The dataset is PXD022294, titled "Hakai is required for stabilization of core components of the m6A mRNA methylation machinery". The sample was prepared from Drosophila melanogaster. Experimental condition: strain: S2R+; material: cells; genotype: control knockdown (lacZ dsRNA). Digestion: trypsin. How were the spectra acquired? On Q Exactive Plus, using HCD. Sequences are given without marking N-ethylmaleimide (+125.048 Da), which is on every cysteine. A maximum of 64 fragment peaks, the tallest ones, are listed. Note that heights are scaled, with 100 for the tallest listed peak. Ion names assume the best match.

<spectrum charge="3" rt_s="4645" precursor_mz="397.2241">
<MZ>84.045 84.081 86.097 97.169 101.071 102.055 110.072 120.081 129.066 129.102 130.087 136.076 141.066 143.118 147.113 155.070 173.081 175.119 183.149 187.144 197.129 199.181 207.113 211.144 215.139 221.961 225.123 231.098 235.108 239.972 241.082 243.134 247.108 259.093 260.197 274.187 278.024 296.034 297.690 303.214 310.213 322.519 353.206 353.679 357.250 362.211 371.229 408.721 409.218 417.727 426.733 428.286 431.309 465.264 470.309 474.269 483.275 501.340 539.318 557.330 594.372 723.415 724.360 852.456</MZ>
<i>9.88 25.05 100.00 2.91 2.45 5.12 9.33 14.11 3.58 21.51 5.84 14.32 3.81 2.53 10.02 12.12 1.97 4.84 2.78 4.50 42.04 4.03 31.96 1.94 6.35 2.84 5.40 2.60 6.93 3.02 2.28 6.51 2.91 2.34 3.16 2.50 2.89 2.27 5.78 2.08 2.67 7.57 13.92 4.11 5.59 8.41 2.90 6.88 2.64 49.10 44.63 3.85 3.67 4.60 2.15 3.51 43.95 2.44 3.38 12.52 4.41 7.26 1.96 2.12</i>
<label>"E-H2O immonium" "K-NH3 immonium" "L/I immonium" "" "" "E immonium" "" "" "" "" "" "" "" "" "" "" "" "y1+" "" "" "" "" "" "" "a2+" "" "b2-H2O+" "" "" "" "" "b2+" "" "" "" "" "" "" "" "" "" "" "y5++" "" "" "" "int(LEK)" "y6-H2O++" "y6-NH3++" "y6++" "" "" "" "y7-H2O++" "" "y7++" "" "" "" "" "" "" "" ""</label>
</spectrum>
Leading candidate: LELEKW[Dioxidation]LAR (favoured)
Precursor neutral mass: 1188.650 Da